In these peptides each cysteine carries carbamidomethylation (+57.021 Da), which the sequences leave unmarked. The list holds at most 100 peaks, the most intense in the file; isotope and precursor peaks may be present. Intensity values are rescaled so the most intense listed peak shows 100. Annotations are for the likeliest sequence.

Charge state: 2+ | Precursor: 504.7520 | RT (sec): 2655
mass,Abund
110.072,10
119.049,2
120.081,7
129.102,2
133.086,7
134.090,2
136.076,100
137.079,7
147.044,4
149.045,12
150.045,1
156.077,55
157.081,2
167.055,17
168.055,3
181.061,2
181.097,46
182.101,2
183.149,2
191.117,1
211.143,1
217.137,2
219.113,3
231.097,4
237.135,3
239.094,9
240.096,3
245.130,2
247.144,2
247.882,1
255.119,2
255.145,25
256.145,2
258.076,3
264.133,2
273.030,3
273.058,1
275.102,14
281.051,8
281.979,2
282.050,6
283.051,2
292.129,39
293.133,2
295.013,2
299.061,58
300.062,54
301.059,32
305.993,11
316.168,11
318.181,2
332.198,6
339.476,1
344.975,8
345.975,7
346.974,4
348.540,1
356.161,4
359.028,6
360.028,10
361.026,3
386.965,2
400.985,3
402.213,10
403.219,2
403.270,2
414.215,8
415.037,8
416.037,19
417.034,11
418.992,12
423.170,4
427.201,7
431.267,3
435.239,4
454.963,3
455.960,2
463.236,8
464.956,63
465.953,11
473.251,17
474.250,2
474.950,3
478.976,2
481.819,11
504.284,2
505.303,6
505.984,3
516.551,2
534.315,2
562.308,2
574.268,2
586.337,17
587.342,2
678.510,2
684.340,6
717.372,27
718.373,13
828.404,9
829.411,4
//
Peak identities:
156.077	y1+
255.145	y2+
402.213	y3+
473.251	y4+
586.337	y5+
717.372	y6+
292.129	b2+
423.170	b3+
237.135	y2-H2O+
828.404	y7-NH3+
275.102	b2-NH3+
264.133	a2+
316.168	internal-MLA
318.181	internal-AFV
332.198	internal-LAF
431.267	internal-LAFV
463.236	internal-MLAF
110.072	imm H
120.081	imm F
136.076	imm Y
137.079	imm Y isotope
157.081	y1+ isotope
293.133	b2+ isotope
403.219	y3+ isotope
474.250	y4+ isotope
587.342	y5+ isotope
718.373	y6+ isotope
829.411	y7-NH3+ isotope
Likeliest peptide: YQMLAFVH 99%
Formula: C48H69N11O11S
Theoretical neutral mass: 1007.4899 Da
Error: -0.4 ppm
Matched intensity: 42%

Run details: The analysed material came from Homo sapiens. Ion dissociation was performed by HCD.